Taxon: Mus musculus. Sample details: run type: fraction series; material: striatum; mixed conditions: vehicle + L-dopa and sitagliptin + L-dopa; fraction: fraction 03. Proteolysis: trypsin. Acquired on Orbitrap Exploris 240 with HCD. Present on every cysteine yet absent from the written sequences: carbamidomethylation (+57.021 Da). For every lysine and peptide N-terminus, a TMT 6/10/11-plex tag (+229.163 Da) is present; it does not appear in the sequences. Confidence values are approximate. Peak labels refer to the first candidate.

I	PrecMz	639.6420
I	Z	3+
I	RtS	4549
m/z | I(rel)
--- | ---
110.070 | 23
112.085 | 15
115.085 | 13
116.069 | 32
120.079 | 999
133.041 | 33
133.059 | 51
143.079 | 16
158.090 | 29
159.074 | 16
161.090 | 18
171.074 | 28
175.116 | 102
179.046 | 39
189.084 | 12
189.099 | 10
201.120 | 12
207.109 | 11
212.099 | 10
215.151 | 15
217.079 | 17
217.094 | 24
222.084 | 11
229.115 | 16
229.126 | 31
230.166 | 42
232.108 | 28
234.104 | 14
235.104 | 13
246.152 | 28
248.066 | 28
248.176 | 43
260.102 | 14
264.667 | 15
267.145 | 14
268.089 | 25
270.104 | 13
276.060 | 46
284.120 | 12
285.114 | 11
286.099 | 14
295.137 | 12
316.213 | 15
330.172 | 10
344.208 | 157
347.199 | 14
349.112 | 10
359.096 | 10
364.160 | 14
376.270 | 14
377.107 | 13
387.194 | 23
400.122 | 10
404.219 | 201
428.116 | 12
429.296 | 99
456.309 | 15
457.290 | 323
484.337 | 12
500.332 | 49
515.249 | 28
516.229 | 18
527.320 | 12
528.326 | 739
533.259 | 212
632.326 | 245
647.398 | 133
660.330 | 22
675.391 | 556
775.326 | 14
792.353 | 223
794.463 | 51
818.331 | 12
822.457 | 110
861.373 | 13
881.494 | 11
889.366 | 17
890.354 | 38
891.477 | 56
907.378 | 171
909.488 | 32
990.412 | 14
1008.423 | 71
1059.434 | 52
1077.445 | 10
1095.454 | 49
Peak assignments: y1 +R at 175.116, y2 +A at 246.152, y3 +T at 347.199, y4 +G at 404.219, y5 +E at 533.259, y6 +V at 632.326, y7 +C at 792.353, y8 +N[Deamidated] at 907.378, y9 +T at 1008.423, y10 +S at 1095.454, b1 +N at 344.208, b2 +I at 457.290, b3 +A at 528.326, b4 +F at 675.391, b5 +F at 822.457, b6 +S at 909.488, y1-NH3 at 158.090, y2-NH3 at 229.126, y3-NH3 at 330.172, y4-NH3 at 387.194, y5-H2O at 515.249, y5-NH3 at 516.229, y7-NH3 at 775.326, y8-H2O at 889.366, y8-NH3 at 890.354, y9-H2O at 990.412, y10-H2O at 1077.445, b6-H2O at 891.477, a1 at 316.213, a2 at 429.296, a3 at 500.332, a4 at 647.398, a5 at 794.463, a6 at 881.494, internal GT at 159.074, internal ST-CO at 161.090, internal ST-H2O at 171.074, internal ST at 189.084, internal VE-CO at 201.120, internal FS-CO at 207.109, internal TN[Deamidated] at 217.079, internal FS-H2O at 217.094, internal VE at 229.115, internal CV-CO at 232.108, internal FS at 235.104, internal N[Deamidated]C-CO at 248.066, internal CV at 260.102, internal FF-CO at 267.145, internal N[Deamidated]C at 276.060, internal FF at 295.137, internal TN[Deamidated]C-H2O at 359.096, internal TN[Deamidated]C at 377.107, Imm-R-NH3 at 112.085, Imm-F at 120.079, Imm-C(cam) at 133.041, cleaved tag at 230.166
Hits:
1. NIAFFSTN[Deamidated]CVEGTAR | confident
Molecular formula: C80[13C]4H130N21[15N]O27S
Precursor error: -13.5 ppm
Cleavages seen: 14 of 14
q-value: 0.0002
Species: Mus musculus
Precursor neutral mass: 1915.904 Da
Residues the ladder does not order: none